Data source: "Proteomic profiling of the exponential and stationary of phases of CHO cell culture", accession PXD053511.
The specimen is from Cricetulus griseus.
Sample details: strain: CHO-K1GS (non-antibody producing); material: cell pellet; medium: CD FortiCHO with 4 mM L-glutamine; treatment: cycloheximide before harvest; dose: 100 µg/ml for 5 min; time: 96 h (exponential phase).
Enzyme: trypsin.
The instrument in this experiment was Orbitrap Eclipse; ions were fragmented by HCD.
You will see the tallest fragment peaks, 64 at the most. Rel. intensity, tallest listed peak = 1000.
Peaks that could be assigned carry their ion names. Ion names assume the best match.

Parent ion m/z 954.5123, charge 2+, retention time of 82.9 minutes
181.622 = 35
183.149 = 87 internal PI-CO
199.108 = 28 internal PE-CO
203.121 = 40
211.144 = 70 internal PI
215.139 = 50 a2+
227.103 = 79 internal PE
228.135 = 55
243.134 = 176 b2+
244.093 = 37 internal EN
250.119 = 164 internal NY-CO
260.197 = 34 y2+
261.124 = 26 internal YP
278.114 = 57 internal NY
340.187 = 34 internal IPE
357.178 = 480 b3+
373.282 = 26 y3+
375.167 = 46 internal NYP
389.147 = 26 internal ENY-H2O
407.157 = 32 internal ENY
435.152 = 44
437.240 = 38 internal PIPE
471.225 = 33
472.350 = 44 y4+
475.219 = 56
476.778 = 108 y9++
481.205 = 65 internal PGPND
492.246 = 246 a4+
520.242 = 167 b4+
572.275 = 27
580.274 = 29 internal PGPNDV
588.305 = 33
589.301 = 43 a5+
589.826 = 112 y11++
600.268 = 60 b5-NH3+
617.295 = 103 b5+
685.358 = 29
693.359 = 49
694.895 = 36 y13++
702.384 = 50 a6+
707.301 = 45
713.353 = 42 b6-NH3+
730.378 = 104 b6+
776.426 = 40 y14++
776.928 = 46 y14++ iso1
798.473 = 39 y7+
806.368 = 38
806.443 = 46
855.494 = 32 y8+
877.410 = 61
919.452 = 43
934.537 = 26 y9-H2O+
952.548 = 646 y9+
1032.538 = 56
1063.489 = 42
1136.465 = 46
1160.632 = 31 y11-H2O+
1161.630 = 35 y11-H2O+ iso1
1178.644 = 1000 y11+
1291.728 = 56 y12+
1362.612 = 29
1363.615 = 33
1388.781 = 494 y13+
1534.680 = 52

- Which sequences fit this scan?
  - LENYPIPEPGPNDVLLK (99%)

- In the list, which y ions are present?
  y2, y3, y4, y7, y8, y9, y11, y12, y13 and y14.

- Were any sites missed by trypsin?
  No.

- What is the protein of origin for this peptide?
  Sorbitol dehydrogenase (Sord, G3H0S4), residues 22 to 38.

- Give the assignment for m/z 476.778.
  The ion observed at m/z 476.778 is y9++. It represents the last 9 residues (PGPNDVLLK), charge 2+.